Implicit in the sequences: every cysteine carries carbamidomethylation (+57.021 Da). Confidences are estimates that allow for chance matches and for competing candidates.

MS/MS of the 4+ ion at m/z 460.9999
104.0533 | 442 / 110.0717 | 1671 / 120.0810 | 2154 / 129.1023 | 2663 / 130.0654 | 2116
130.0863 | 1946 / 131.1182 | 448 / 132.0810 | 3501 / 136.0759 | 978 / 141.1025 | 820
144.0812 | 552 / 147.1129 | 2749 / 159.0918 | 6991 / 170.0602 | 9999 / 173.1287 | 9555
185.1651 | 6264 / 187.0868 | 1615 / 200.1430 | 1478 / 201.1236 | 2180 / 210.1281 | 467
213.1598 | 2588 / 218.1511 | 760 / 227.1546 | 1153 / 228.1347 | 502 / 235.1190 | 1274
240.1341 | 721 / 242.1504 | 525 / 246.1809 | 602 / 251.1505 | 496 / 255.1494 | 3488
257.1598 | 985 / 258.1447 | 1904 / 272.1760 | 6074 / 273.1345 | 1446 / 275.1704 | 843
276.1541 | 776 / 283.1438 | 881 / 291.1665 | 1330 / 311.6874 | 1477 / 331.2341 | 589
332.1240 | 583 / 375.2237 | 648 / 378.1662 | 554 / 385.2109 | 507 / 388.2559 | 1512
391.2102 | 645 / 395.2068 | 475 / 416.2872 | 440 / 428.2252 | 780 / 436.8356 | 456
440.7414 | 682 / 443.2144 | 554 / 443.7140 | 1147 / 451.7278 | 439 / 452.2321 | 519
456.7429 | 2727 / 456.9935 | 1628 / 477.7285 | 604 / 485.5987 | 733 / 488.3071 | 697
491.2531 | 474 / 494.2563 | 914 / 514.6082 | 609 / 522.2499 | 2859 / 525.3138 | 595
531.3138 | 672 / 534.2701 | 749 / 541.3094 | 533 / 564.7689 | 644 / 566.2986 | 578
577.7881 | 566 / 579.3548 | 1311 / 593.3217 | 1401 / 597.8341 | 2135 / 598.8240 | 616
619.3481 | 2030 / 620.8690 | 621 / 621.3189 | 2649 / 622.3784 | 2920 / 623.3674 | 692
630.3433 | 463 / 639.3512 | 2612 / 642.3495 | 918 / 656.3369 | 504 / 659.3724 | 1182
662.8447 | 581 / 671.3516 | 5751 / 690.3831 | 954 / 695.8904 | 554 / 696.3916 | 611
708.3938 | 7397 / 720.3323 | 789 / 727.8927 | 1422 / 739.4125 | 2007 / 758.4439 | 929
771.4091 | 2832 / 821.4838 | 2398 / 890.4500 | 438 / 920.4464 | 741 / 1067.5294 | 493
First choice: WISIM(+15.99)TERSVPHLQK - almost certain
Formula: C82H133N23O23S
Mass error: +2.1 ppm
Explained intensity: 34%
Bonds covered: 9 of 14
Precursor neutral mass: 1839.970 Da
Stretches of unproven order: W1-I2, T6-V10
Peak annotations: 147.1129 = y1+; 275.1704 = y2+; 388.2559 = y3+; 525.3138 = y4+; 311.6874 = y5++; 597.8341 = y10++; 671.3516 = y11++; 727.8927 = y12++; 485.5987 = y12+++; 771.4091 = y13++; 514.6082 = y13+++; 129.1023 = y1-H2O+; 130.0863 = y1-NH3+; 257.1598 = y2-H2O+; 258.1447 = y2-NH3+; 639.3512 = y11-CH4SO++; 662.8447 = y11-NH3++; 695.8904 = y12-CH4SO++; 739.4125 = y13-CH4SO++; 272.1760 = a2+; 456.7429 = parent-NH3++++; 104.0533 = Imm-M; 110.0717 = Imm-H; 159.0918 = Imm-W; 456.9935 = parent-NH3++++ iso1; 696.3916 = y12-CH4SO++ iso1

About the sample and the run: Taxon: Homo sapiens. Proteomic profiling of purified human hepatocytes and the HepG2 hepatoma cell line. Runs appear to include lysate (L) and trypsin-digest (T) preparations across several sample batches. Experimental condition: method: Q Exactive, LC-MS/MS. The protease here was trypsin. Fragmentation | HCD.